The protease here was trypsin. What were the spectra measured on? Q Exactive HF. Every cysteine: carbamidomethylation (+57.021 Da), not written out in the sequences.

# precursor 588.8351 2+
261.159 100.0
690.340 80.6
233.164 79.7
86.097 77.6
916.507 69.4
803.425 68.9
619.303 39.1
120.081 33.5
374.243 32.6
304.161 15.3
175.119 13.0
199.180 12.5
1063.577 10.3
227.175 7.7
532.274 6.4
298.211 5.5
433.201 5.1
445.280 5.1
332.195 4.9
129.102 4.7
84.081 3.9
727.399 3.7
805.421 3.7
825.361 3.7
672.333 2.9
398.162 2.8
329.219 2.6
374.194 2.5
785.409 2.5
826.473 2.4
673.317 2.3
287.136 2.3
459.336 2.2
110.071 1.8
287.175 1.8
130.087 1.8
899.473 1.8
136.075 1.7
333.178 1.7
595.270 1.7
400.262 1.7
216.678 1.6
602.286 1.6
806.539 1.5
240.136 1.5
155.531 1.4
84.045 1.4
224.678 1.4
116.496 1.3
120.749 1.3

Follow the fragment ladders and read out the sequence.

The precursor sits at m/z 588.8351 with charge 2+, so the neutral mass is 1175.656 Da.

Reading from the C-terminal end, the y series starts at water plus a proton (19.018):
y1 175.119: +156.101 = R
y2 304.161: +129.042 = E
y3 433.201: +129.040 = E
y4 532.274: +99.073 = V
y5 619.303: +87.029 = S
y6 690.340: +71.037 = A
y7 803.425: +113.085 = L/I
y8 916.507: +113.082 = L/I
y9 1063.577: +147.070 = F
Taking the last y ion from MH+ leaves 113.09 = L/I

From the N-terminus, the b series, with one proton (1.007) as its origin:
b2 261.159: +260.152 = perhaps F + L/I (order unknown)
b3 374.243: +113.084 = L/I

The spectrum matches IFLLASVEER, whose calculated mass is 1175.655 Da. The mass differences alone cannot distinguish L from I.

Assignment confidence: 0.99
Fragment matches: 175.119 [y(1)] | 304.161 [y(2)] | 433.201 [y(3)] | 532.274 [y(4)] | 619.303 [y(5)] | 690.340 [y(6)] | 803.425 [y(7)] | 916.507 [y(8)] | 1063.577 [y(9)] | 261.159 [b(2)] | 374.243 [b(3)] | 287.136 [y(2)-NH3] | 672.333 [y(6)-H2O] | 673.317 [y(6)-NH3] | 785.409 [y(7)-H2O] | 233.164 [a(2)] | 199.180 [internal LL-CO] | 227.175 [internal LL] | 298.211 [internal LLA] | 445.280 [internal FLLA] | 84.045 [imm. E-H2O] | 86.097 [imm. L/I] | 120.081 [imm. F]